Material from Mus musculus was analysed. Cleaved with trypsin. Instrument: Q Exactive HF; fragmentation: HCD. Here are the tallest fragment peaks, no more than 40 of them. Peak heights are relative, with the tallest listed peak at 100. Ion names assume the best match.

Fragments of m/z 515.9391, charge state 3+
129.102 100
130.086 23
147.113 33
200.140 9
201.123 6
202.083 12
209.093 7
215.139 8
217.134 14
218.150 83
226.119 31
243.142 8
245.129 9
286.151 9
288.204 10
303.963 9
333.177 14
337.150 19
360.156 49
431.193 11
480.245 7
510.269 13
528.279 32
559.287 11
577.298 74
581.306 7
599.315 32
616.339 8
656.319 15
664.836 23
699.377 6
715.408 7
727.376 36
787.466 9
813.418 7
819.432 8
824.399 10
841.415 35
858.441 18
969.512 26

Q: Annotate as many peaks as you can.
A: y1+ +K = 147.113 | y2+ +A = 218.150 | y3+ +D = 333.177 | y4+ +F = 480.245 | y5+ +P = 577.298 | y7+ +NK = 819.432 | b2+ +ER = 286.151 | b4+ +IE = 528.279 | b5+ +A = 599.315 | b6+ +Q = 727.376 | b7+ +N = 841.415 | b8+ +K = 969.512 | b11++ +PFD = 664.836 | y1-H2O+ = 129.102 | y1-NH3+ = 130.086 | y2-H2O+ = 200.140 | y2-NH3+ = 201.123 | y5-H2O+ = 559.287 | b5-H2O+ = 581.306 | b11-NH3++ = 656.319 | a6+ = 699.377 | a7+ = 813.418 | precursor-NH3+++ = 510.269 | int(PF-CO) = 217.134 | int(PF) = 245.129 | int(PFD) = 360.156 | int(PFDA) = 431.193

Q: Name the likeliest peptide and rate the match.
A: ERIEAQNKPFDAK (prob. 99%)